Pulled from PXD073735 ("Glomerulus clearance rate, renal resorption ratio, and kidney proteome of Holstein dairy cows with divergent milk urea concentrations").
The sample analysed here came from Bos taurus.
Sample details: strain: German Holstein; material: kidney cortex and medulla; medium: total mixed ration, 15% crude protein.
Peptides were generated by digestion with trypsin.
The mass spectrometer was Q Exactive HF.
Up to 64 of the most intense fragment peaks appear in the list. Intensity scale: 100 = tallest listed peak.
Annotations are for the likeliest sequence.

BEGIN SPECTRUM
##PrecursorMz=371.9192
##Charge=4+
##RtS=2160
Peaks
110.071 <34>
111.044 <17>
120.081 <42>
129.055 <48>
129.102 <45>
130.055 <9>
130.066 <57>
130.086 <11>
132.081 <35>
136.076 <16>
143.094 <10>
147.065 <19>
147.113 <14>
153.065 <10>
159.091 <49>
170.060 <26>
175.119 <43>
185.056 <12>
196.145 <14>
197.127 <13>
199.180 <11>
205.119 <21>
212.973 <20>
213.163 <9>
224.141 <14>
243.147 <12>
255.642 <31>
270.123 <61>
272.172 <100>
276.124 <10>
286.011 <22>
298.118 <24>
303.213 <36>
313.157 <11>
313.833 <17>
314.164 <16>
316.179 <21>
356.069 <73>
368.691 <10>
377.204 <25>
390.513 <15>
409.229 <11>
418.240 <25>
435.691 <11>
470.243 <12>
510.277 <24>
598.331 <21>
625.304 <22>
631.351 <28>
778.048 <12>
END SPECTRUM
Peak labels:
175.119  y1 +R
272.172  y2 +P
409.229  y3 +H
205.119  y3^2
510.277  y4 +T
255.642  y4^2
625.304  y5 +D
313.157  y5^2
377.204  y6^2 +K
470.243  y7^2 +W
313.833  y7^3
390.513  y9^3 +DD
368.691  y6-NH3^2
298.118  b2-H2O
110.071  imm. H
159.091  imm. W
Candidate: EWDDWKDTHPR [secure]
PTMs: none
Formula: C66H89N19O21
Monoisotopic mass: 1483.6480 Da
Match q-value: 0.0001